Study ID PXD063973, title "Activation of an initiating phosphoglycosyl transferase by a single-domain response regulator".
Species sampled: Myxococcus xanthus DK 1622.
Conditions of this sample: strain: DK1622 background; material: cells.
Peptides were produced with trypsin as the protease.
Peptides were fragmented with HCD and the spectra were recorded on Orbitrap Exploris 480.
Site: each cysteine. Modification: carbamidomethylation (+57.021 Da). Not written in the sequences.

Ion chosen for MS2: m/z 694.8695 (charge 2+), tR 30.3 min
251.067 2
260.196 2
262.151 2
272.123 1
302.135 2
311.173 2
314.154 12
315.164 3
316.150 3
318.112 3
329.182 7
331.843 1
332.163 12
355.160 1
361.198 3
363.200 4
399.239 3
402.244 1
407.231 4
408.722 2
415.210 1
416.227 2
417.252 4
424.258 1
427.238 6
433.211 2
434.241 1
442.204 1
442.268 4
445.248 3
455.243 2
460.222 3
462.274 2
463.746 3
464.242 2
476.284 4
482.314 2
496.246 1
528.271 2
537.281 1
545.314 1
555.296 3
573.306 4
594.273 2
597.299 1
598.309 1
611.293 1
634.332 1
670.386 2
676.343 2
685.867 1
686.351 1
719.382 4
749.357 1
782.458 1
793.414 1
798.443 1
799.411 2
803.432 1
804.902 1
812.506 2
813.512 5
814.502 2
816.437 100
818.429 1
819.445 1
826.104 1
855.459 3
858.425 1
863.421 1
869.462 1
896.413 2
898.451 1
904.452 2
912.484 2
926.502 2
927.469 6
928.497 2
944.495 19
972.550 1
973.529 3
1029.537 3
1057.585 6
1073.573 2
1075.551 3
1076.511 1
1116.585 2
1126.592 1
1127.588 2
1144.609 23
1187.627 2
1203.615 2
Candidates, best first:
  LMSLQPGWITSR 0.99
Mods: none; Chemical formula: C62H101N17O17S; Bonds covered: 8 of 11; Protein's organism: Myxococcus xanthus; Cleavage: one end was not made by the enzyme; Residues the ladder does not order: L1-M2, G7-W8, S11-R12
What each peak is: 262.15 y2; 311.17 internal SLQ-H2O; 314.15 b3-H2O; 329.18 internal SLQ; 332.16 b3; 363.20 y3; 408.72 y7 2+; 417.25 a4; 427.24 b4-H2O; 445.25 b4; 460.22 internal MSLQ; 463.75 y8-H2O 2+; 464.24 y8-NH3 2+; 476.28 y4; 545.31 a5; 555.30 b5-H2O; 573.31 b5; 685.87 p-H2O 2+; 686.35 p-NH3 2+; 719.38 y6; 799.41 y7-NH3; 816.44 y7; 927.47 y8-NH3; 944.50 y8; 1057.59 y9; 1126.59 y10-H2O; 1127.59 b10; 1144.61 y10